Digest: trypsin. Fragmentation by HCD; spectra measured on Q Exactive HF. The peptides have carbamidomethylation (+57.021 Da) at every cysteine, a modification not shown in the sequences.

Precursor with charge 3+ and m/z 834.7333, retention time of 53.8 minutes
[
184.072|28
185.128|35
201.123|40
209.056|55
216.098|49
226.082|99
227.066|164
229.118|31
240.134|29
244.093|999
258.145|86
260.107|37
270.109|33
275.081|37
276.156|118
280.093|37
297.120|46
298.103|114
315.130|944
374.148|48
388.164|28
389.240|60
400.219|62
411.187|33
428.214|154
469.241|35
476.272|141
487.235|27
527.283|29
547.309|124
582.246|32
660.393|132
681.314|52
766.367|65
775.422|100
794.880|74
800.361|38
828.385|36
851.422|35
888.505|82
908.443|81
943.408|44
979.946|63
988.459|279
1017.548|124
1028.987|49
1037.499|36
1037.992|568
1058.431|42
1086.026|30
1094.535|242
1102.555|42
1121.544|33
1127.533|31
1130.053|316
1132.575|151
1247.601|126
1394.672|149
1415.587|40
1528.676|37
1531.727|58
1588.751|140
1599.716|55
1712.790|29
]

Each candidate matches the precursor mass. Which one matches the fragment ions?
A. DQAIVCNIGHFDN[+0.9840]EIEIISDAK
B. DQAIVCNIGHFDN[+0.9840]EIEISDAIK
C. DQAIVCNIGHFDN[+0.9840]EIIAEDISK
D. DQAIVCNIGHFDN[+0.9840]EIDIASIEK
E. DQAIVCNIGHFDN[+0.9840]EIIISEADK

D.

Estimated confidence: very strong, 99%
Peak labels: 185.128 = internal AI, 201.123 = internal SI, 216.098 = a2, 226.082 = b2-18, 227.066 = b2-17, 229.118 = internal ID, 244.093 = b2, 258.145 = y2-18, 260.107 = internal VC, 275.081 = internal CN, 276.156 = y2, 297.120 = b3-18, 298.103 = b3-17, 315.130 = b3, 374.148 = internal VCN, 388.164 = internal CNI, 389.240 = y3, 400.219 = a4, 411.187 = b4-17, 428.214 = b4, 476.272 = y4, 487.235 = internal IVCN, 527.283 = b5, 547.309 = y5, 660.393 = y6, 766.367 = y13^2, 775.422 = y7, 794.880 = y14^2, 851.422 = y15^2, 888.505 = y8, 908.443 = y16^2, 979.946 = y17-17^2, 988.459 = y17^2, 1017.548 = y9, 1028.987 = y18-18^2, 1037.992 = y18^2, 1086.026 = y19-17^2, 1094.535 = y19^2, 1121.544 = y20-17^2, 1130.053 = y20^2, 1132.575 = y10, 1247.601 = y11, 1394.672 = y12, 1531.727 = y13, 1588.751 = y14